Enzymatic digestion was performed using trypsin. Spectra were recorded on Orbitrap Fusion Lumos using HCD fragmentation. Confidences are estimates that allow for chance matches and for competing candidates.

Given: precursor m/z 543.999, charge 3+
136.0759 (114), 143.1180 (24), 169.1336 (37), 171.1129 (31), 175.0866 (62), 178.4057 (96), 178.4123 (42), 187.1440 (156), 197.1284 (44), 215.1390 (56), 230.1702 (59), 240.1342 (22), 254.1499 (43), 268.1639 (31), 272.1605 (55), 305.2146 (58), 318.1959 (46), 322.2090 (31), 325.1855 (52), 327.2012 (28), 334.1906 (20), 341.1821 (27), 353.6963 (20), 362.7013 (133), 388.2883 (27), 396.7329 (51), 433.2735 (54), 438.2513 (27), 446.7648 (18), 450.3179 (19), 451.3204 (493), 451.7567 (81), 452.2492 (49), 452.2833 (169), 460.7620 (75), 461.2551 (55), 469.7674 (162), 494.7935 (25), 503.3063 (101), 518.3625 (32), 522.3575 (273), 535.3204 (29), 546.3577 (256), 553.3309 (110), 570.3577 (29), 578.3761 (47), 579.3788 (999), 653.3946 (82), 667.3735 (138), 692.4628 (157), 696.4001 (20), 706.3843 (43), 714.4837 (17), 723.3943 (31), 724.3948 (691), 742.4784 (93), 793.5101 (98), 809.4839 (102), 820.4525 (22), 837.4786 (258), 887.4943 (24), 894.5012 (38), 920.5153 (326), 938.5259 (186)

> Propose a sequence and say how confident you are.
[TMTpro]-FTNGLTLGAK[TMTpro]
Conf.: 99%

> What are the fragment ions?
579.3788 (y_3); 724.3948 (b_4); 451.3204 (y_1); 920.5153 (b_6-H2O); 522.3575 (y_2); 837.4786 (b_5); 938.5259 (b_6); 452.2833 (b_1); 692.4628 (y_4); 187.1440 (int(LT-CO)); 667.3735 (b_3); 553.3309 (b_2); 809.4839 (a_5); 793.5101 (y_5); 305.2146 (whole tag); 215.1390 (int(LT)); 272.1605 (int(GLT)); 197.1284 (int(LT-H2O)); 254.1499 (int(GLT-H2O)); 706.3843 (b_4-H2O); 171.1129 (int(GL)); 535.3204 (b_2-H2O); 143.1180 (int(GL-CO)); 820.4525 (b_5-NH3); 696.4001 (a_4)

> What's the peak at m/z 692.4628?
The peak at m/z 692.4628 is assigned to y_4, which represents the last 4 residues (LGAK), charge 1+.